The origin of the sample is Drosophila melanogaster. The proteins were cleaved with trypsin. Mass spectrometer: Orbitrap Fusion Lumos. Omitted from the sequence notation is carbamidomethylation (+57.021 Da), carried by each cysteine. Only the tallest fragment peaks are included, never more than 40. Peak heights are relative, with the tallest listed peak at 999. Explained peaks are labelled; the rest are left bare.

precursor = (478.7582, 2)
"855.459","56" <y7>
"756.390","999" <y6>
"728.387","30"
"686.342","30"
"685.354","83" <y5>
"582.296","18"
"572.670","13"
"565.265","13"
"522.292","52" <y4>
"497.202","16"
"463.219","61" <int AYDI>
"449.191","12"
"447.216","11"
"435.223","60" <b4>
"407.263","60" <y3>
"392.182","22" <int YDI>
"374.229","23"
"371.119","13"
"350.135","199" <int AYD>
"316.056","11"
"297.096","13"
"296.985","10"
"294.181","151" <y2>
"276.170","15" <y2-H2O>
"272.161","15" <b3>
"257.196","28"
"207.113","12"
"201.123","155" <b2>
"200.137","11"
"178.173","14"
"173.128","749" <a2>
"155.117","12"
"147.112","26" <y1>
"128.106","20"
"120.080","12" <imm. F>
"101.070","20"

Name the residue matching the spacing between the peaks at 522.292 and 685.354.
The residue matching the gap of 163.062 is tyrosine (Y), residue mass 163.063.

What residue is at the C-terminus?
Lysine, i.e. K.

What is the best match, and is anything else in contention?
TVAYDIFK
Est. probability: 0.99
Other candidates: none

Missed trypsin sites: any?
There are none.

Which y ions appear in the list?
y1, y2, y3, y4, y5, y6 and y7.

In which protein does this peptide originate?
Eukaryotic translation initiation factor 2 subunit 1 (eIF2alpha, P41374), residues 145 to 152.